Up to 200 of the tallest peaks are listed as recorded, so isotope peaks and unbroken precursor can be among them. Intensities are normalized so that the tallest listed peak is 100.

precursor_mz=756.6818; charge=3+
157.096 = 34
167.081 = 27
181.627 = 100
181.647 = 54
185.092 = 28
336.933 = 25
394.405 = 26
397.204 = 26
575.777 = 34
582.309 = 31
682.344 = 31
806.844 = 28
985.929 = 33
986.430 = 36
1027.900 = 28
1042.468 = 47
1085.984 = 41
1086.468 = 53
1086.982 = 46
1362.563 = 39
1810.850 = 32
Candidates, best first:
1. PSLGGPFHLEDMYGNEFTEK (0.90)
PTMs: none
Calculated monoisotopic mass: 2267.0205 Da
Mass error: +1.4 ppm
Share of listed intensity explained: 47%
Bond coverage: 7 of 19
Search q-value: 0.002
Protein's organism: Saccharomyces cerevisiae
Residues whose order the peaks leave open: G4-F7, E10-D11, M12-K20
Fragment assignments:
1362.563  y11
806.844  y13++
985.929  y17++
1042.468  y18++
1085.984  y19++
185.092  b2
397.204  b8++
575.777  b11++
167.081  b2-H2O
157.096  a2
986.430  y17++ iso1

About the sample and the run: Species of origin: Saccharomyces cerevisiae. Experimental condition: strain: BY4741; material: isolated vacuoles; genotype: vps35 deletion; time: stationary phase. Cleavage enzyme: trypsin. Peptides were fragmented with HCD and the spectra were recorded on Orbitrap Eclipse.